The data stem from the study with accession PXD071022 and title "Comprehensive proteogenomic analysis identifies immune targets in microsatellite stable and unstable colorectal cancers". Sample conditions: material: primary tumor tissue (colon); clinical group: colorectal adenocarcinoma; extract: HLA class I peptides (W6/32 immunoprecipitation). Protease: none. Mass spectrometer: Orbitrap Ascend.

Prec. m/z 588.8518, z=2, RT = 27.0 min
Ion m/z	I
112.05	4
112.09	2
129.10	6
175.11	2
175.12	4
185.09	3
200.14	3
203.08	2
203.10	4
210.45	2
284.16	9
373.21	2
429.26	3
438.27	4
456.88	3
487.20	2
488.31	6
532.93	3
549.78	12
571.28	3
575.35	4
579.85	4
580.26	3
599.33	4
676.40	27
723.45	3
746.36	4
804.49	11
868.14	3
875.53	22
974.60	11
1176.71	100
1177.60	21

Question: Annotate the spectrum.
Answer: 175.12 is y1, 575.35 is y5, 676.40 is y6, 804.49 is y7, 875.53 is y8, 438.27 is y8(2+), 974.60 is y9, 203.10 is b2, 373.21 is b4, 429.26 is y8-H2O(2+), 185.09 is b2-H2O, 284.16 is b3-H2O, 175.11 is a2, 579.85 is precursor-H2O(2+), 112.09 is imm R-NH3

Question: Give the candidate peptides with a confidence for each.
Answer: TTVAKTVTVTR
How sure: 99%

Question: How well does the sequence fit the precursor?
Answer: The calculated m/z comes out at 588.8510, for an error of +1.4 ppm.

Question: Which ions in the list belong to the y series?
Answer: y1, y5, y6, y7, y8 and y9.